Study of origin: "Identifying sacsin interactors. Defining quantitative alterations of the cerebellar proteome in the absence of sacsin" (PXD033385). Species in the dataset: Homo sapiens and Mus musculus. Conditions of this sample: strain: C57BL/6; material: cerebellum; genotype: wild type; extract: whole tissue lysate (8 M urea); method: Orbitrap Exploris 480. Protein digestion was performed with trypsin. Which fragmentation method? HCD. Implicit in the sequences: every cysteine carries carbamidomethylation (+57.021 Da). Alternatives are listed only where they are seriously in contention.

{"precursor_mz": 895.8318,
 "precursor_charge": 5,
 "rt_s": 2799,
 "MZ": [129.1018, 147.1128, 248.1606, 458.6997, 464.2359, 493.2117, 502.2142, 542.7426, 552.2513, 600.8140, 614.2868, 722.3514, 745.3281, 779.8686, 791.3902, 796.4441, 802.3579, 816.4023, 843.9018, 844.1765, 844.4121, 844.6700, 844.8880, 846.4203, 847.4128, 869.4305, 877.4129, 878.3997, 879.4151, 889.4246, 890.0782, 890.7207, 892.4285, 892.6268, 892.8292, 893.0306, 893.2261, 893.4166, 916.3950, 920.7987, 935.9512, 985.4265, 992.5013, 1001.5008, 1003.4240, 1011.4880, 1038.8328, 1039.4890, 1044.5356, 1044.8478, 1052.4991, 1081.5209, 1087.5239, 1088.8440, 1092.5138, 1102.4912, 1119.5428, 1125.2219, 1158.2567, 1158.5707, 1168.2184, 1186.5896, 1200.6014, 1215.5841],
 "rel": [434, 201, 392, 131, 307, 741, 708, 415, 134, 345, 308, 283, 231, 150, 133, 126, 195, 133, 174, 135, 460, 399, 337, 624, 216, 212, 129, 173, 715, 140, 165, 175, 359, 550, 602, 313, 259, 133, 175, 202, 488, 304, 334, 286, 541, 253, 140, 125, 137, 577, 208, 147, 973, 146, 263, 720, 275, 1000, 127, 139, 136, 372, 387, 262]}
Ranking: {"NRDVEMGNSVIEENEMKKPYQLIAQDNEPEKPVADSETK": 0.99}
PTMs: none
Matched intensity: 75%
Source protein: Excitatory amino acid transporter 1 (Slc1a3, P56564)
Position in protein: 504-542
Residues the ladder does not order: N1-E5, N14-K18, P19-Q21, N27-E28, P29-K31, P32-D35, S36-E37
What each peak is:
ion	m/z
y1-H2O+	129.1018
y1+	147.1128
y2+	248.1606
b8++	458.6997
y4+	464.2359
b9-H2O++	493.2117
b9++	502.2142
b10-H2O++	542.7426
y11++	600.8140
b5+	614.2868
y13++	722.3514
b6+	745.3281
y14++	779.8686
y21+++	791.3902
b7+	802.3579
y15++	843.9018
y8+	846.4203
y16++	879.4151
parent-NH3^5	892.4285
parent-NH3^5 13C	892.6268
parent-NH3^5 13C2	892.8292
parent-NH3^5 13C3	893.0306
b8+	916.3950
y17++	935.9512
b9-H2O+	985.4265
y18++	992.5013
y26+++	1001.5008
b9+	1003.4240
b26+++	1011.4880
b18++	1052.4991
y28+++	1087.5239
b28+++	1092.5138
b10+	1102.4912
parent++++	1119.5428
y29+++	1125.2219
y30+++	1158.2567
y21++	1186.5896
y11+	1200.6014
b11+	1215.5841